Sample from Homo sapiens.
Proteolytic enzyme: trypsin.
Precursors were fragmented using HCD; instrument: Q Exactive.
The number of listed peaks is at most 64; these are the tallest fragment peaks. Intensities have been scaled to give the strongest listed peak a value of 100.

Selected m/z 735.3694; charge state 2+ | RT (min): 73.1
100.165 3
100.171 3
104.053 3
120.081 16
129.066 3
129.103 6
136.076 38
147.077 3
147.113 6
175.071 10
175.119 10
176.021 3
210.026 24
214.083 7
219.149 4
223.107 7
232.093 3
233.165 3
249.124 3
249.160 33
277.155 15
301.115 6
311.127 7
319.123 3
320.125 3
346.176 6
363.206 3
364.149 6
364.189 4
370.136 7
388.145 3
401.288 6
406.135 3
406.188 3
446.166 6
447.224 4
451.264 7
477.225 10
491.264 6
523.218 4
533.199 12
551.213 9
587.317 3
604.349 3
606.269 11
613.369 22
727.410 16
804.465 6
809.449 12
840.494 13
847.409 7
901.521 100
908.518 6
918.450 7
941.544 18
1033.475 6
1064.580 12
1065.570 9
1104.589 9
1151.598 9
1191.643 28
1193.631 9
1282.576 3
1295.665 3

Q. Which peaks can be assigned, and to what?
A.
| m/z | ion |
|---|---|
| 147.113 | y1+ +K |
| 363.206 | y3+ +CL |
| 491.264 | y4+ +Q |
| 604.349 | y5+ +L |
| 804.465 | y7+ +SL |
| 901.521 | y8+ +P |
| 451.264 | y8++ |
| 1064.580 | y9+ +Y |
| 1295.665 | y12+ +GSS |
| 175.071 | b2+ +SS |
| 232.093 | b3+ +G |
| 319.123 | b4+ +S |
| 129.103 | y1-H2O+ |
| 346.176 | y3-NH3+ |
| 587.317 | y5-NH3+ |
| 214.083 | b3-H2O+ |
| 301.115 | b4-H2O+ |
| 388.145 | b5-H2O+ |
| 551.213 | b6-H2O+ |
| 147.077 | a2+ |
| 136.076 | Imm-Y |

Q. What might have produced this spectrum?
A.
  SSGSSYPSLLQCLK 0.99

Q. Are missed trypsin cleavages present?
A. No.

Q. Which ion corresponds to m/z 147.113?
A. Peak at m/z 147.113, assigned y1+: the last residue (K), charge 1+.

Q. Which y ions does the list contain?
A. y1, y3, y4, y5, y7, y8, y9 and y12.